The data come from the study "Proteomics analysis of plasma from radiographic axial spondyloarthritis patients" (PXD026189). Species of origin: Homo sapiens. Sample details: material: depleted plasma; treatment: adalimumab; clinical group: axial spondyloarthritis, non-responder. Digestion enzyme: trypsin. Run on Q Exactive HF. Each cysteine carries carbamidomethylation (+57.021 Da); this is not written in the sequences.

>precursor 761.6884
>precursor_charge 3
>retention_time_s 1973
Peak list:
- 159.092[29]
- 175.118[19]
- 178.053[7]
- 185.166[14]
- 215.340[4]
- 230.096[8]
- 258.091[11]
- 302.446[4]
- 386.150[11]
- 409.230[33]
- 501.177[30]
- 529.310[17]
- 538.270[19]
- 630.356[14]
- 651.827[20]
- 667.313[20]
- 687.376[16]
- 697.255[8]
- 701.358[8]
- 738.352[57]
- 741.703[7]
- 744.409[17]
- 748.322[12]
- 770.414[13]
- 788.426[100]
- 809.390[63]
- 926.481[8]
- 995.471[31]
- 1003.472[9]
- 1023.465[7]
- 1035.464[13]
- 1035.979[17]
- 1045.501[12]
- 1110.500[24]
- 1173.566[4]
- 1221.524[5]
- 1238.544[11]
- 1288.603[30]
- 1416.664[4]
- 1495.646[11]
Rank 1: RATTVTGTPCQDWAAQ(+0.98)EPHR (0.99)
PTMs: deamidation on Q16
Formula: C95H147N31O33S
Error: -2.8 ppm
Order not shown by the fragments: R1-V5, P9-C10, P18-H19
Ions assigned:
- y(1) +R, 175.118
- y(3) +PH, 409.230
- y(4) +E, 538.270
- y(5) +Q(+0.98), 667.313
- y(6) +A, 738.352
- y(7) +A, 809.390
- y(8) +W, 995.471
- y(9) +D, 1110.500
- y(10) +Q, 1238.544
- y(12) +PC, 1495.646
- y(12)++, 748.322
- b(5), 529.310
- b(6) +T, 630.356
- b(7) +G, 687.376
- b(8) +T, 788.426
- b(10) +PC, 1045.501
- b(11) +Q, 1173.566
- b(12) +D, 1288.603
- y(10)-NH3, 1221.524
- b(8)-H2O, 770.414
- internal PC-CO, 230.096
- internal PC, 258.091
- internal PCQ, 386.150
- internal PCQD, 501.177
- W immonium, 159.092